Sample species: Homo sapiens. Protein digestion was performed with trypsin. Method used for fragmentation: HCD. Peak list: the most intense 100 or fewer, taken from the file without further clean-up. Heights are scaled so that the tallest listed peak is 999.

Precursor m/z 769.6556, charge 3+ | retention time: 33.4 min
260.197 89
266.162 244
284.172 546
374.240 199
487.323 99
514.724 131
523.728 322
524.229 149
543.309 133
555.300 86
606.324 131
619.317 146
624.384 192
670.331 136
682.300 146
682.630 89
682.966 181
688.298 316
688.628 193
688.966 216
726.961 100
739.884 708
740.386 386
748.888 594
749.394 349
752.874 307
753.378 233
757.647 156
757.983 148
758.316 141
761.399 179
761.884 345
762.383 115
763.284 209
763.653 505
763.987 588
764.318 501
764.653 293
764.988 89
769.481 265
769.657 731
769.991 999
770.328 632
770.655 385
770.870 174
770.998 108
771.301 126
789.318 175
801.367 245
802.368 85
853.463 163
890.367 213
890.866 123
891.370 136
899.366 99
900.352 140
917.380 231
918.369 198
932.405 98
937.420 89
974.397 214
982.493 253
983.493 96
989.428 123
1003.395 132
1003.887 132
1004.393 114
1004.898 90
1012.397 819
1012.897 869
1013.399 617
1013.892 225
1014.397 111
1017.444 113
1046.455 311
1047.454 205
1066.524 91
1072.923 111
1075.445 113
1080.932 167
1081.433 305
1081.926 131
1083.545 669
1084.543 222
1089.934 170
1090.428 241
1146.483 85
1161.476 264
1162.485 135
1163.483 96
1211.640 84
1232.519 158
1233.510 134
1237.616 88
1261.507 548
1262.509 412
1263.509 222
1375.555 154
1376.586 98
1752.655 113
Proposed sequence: EDDRSWQGTADGGMMDRDHK, probability 0.99
PTMs: none | Formula: C91H139N31O36S2 | Error: +0.4 ppm | Explained intensity: 59% | Source protein: Scaffold attachment factor B1 (SAFB, Q15424) | Position in protein: 828-847 | Protein's organism: Homo sapiens | Neutral mass: 2305.945 Da
Interpreted peaks: {"284.172": "y2 +HK", "555.300": "y4 +RD", "670.331": "y5 +D", "801.367": "y6 +M", "932.405": "y7 +M", "989.428": "y8 +G", "1046.455": "y9 +G", "523.728": "y9^2+", "1161.476": "y10 +D", "1232.519": "y11 +A", "688.298": "y18^3+", "789.318": "b6", "917.380": "b7 +Q", "974.397": "b8 +G", "1075.445": "b9 +T", "1146.483": "b10 +A", "1261.507": "b11 +D", "1375.555": "b13 +GG", "1752.655": "b16 +MMD", "1012.397": "b18^2+ +RD", "1080.932": "b19^2+ +H", "266.162": "y2-H2O", "514.724": "y9-H2O^2+", "771.301": "b6-H2O", "899.366": "b7-H2O", "900.352": "b7-NH3", "1003.395": "b18-H2O^2+", "1047.454": "a9", "1233.510": "a11", "763.653": "prec-H2O^3+", "769.657": "prec^3+", "524.229": "y9^2+ isotope", "688.628": "y18^3+ isotope", "688.966": "y18^3+ 2nd isotope", "763.987": "prec-H2O^3+ isotope", "764.318": "prec-H2O^3+ 2nd isotope", "764.653": "prec-H2O^3+ 3rd isotope", "769.991": "prec^3+ isotope", "770.328": "prec^3+ 2nd isotope", "802.368": "y6 isotope", "1012.897": "b18^2+ isotope", "1013.399": "b18^2+ 2nd isotope", "1013.892": "b18^2+ 3rd isotope", "1081.433": "b19^2+ isotope", "1081.926": "b19^2+ 2nd isotope", "1162.485": "y10 isotope", "1163.483": "y10 2nd isotope", "1262.509": "b11 isotope", "1263.509": "b11 2nd isotope"}